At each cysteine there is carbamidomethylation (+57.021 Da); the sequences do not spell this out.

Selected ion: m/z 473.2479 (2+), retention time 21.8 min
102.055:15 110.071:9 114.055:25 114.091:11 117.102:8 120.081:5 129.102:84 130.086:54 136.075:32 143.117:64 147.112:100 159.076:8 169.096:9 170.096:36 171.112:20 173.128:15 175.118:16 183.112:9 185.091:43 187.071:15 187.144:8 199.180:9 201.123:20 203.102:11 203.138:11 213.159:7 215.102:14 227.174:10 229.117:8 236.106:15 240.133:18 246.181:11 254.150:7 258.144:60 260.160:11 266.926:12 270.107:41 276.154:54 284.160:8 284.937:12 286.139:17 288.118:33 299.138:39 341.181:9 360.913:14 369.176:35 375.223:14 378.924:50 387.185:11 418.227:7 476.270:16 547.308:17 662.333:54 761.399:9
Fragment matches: 147.112 y1; 276.154 y2; 375.223 y3; 476.270 y4; 547.308 y5; 662.333 y6; 761.399 y7; 114.055 b1; 185.091 b2; 284.160 b3; 129.102 y1-H2O; 130.086 y1-NH3; 258.144 y2-H2O; 270.107 internal DAT-H2O; 286.139 internal AVD; 288.118 internal DAT; 387.185 internal VDAT; 102.055 immonium E
Candidate: [+42.0106]-AAVDATVEK - 99%
Modifications: acetylation on the N-terminus | Chemical formula: C40H68N10O16 | Calculated mass: 944.4815 Da | Mass error: -0.2 ppm | Backbone bonds with an ion: 8 of 8 | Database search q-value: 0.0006

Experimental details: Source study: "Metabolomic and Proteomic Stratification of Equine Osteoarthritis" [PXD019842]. The analysed material came from Equus caballus. Conditions of this sample: material: synovial fluid; extract: ProteoMiner depleted. Digest: trypsin. Instrument = Q Exactive.